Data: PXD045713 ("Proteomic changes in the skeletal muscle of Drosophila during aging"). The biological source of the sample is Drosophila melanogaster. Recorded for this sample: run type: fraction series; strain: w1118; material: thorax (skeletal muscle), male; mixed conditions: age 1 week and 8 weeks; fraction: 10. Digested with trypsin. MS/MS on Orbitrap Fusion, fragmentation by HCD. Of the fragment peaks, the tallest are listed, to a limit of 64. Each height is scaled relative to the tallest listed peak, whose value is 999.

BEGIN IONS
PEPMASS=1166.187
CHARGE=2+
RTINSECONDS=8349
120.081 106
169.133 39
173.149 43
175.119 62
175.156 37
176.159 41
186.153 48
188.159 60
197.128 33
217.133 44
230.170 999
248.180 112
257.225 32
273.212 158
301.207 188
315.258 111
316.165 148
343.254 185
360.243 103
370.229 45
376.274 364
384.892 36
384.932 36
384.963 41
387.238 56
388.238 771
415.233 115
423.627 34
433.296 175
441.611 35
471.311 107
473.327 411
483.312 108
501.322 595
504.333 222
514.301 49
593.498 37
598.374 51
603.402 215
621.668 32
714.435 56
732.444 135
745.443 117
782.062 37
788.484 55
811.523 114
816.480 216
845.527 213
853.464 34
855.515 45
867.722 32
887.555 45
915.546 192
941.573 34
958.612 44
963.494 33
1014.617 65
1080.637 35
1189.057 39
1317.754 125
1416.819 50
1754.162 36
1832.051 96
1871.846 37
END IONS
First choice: (tmt)-ASIPFAVVGSNTILEVAGK(tmt)
Est. probability: 99%
Other possibilities: none in contention
Formula: C101[13C]8H181N23[15N]2O30
Intensity explained: 77%
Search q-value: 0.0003
Observed mass: 2330.359 Da
Order taken from the database: G9-T12
Peak annotations:
120.08  immonium F
230.17  intact tag
273.21  a1
301.21  b1
316.17  PFA internal
360.24  a2
370.23  b2-H2O
376.27  y1
388.24  b2
415.23  PFAV internal
433.30  y2
473.33  a3
483.31  b3-H2O
501.32  b3
504.33  y3
514.30  PFAVV internal
598.37  b4
603.40  y4
714.44  y5-H2O
732.44  y5
745.44  b5
788.48  a6
816.48  b6
845.53  y6
887.56  a7
915.55  b7
958.61  y7
1014.62  b8
1317.75  y11
1416.82  y12